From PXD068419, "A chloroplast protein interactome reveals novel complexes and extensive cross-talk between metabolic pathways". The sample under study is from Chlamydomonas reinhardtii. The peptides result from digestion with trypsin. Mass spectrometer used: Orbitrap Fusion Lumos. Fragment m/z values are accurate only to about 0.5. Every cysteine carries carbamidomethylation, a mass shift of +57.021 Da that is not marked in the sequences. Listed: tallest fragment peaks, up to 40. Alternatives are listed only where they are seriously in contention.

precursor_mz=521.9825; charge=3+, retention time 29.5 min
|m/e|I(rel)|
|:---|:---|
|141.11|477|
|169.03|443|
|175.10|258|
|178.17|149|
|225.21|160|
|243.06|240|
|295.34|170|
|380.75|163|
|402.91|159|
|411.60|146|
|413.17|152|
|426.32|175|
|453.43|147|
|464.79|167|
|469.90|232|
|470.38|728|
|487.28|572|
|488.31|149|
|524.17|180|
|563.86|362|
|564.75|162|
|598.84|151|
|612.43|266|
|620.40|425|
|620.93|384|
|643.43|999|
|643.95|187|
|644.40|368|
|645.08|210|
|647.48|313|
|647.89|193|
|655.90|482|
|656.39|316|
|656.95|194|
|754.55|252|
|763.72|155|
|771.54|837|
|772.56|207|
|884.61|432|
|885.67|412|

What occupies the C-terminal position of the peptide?
Arginine, symbol R.

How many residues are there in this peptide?
15 residues in total.

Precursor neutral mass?
With 1.00728 as the proton mass, (m/z − 1.00728) × 3 = 1562.926 Da.

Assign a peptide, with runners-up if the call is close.
1. GVPALNKLQGVLAQR (99%)

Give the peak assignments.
[(175.10, "y1"), (487.28, "y4"), (643.43, "y6"), (771.54, "y7"), (884.61, "y8"), (563.86, "y10^2+"), (620.40, "y11^2+"), (655.90, "y12^2+"), (488.31, "y4 M+1"), (772.56, "y7 M+1")]

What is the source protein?
Heterogeneous nuclear ribonucleoprotein Q acidic domain-containing protein (CHLRE_10g437450v5, A0A2K3DAA3), residues 375 to 389.

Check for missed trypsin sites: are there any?
The number of missed sites is 1: after K7.

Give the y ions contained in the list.
y1, y4, y6, y7, y8, y10, y11 and y12.